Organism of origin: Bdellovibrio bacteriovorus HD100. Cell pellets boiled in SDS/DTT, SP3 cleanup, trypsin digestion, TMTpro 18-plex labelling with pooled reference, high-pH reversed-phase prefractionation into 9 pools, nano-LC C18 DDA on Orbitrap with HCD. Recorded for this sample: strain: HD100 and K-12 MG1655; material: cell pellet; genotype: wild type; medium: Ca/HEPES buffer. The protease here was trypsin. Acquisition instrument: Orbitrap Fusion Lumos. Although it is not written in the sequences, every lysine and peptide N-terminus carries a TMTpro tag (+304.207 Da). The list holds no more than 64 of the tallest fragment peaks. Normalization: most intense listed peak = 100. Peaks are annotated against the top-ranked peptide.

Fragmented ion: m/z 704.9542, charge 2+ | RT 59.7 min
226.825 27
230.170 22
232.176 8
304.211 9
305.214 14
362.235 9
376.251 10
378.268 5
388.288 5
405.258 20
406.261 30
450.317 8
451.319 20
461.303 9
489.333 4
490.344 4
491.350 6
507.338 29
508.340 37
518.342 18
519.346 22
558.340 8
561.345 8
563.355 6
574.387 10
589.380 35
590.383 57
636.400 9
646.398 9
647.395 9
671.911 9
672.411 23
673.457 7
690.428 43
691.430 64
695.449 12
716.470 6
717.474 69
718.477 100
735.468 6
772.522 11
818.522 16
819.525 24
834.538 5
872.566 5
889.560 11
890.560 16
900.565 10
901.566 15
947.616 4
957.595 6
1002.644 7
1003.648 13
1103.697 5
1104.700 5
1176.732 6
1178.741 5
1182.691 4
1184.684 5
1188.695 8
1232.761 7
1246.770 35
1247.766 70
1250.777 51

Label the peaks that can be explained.
y1 +K 451.319, y2 +G 508.340, y4 +PI 718.477, y5 +T 819.525, y6 +A 890.560, y7 +L 1003.648, b1 +T 406.261, b2 +L 519.346, b3 +A 590.383, b4 +T 691.430, b6 +PI 901.566, a1 378.268, a2 491.350, cleaved tag 305.214

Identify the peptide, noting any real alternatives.
TLATPIGK
Estimated probability: 99%